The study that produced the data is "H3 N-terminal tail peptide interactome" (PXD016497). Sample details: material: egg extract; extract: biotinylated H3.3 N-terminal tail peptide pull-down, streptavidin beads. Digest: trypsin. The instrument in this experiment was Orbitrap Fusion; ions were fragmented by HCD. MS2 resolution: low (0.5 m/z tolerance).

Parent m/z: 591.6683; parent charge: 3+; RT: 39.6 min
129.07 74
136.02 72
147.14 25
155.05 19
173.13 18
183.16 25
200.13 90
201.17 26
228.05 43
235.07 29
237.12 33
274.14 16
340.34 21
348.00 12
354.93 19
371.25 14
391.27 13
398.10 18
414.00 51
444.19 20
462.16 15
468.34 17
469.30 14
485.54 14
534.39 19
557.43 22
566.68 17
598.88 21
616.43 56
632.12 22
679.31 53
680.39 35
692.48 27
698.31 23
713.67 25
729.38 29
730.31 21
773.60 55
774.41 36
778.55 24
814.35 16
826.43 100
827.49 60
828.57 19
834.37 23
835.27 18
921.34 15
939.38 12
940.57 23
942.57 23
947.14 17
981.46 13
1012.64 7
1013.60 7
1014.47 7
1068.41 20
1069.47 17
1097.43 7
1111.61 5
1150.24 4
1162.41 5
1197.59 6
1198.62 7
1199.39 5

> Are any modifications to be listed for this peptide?
No modifications to list.

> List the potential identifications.
NLYADKEIPLALREK 0.99

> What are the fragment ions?
147.14 y1; 616.43 y5; 729.38 y6; 826.43 y7; 414.00 y7(2+); 598.88 y10(2+); 773.60 y13(2+); 228.05 b2; 391.27 b3; 462.16 b4; 834.37 b7; 814.35 b14(2+); 129.07 y1-18; 444.19 b4-18; 200.13 a2; 136.02 Y immonium; 827.49 y7+i